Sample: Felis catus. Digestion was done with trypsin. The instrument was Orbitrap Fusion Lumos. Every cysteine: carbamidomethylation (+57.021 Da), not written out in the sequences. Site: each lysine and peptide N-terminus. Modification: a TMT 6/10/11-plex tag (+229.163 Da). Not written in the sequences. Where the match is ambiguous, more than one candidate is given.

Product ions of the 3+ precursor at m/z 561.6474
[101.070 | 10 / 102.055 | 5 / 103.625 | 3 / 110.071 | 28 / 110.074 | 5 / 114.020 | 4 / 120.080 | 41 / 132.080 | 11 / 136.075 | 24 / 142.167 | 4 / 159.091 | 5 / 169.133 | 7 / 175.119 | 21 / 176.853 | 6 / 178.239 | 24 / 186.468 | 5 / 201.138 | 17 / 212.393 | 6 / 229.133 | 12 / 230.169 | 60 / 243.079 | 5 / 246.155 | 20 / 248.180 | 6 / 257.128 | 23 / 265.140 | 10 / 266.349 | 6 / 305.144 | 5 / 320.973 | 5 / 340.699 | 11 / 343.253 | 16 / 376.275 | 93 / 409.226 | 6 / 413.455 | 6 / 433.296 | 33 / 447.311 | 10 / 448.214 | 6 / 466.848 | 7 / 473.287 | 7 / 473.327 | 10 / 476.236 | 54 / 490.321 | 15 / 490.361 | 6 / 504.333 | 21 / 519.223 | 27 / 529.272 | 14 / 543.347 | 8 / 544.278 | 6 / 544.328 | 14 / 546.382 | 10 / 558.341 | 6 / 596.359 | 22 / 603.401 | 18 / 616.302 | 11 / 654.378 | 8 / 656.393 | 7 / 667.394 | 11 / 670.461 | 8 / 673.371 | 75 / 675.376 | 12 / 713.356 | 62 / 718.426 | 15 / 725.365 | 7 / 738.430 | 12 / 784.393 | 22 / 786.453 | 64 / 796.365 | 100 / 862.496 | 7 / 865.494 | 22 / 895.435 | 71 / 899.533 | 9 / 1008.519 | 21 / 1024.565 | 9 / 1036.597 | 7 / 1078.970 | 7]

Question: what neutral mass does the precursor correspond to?
1681.920 Da, where the mass equals 3 times (m/z − 1.00728).

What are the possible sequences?
NTLDLIAPSPADAR
Certainty: 0.99

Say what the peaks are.
mz,ion
673.371,b4+
786.453,b5+
713.356,y7+
230.169,cleaved tag
784.393,y8+
175.119,y1+
246.155,y2+
529.272,y5+
616.302,y6+
265.140,y5++
899.533,b6+
558.341,b3+

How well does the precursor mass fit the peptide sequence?
The mass error is +0.1 ppm, as the calculated m/z is 561.6473.

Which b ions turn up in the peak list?
b3, b4, b5 and b6.

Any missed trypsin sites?
Zero.

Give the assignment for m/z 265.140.
The signal at m/z 265.140 corresponds to y5++, namely the last 5 residues (PADAR), charge 2+.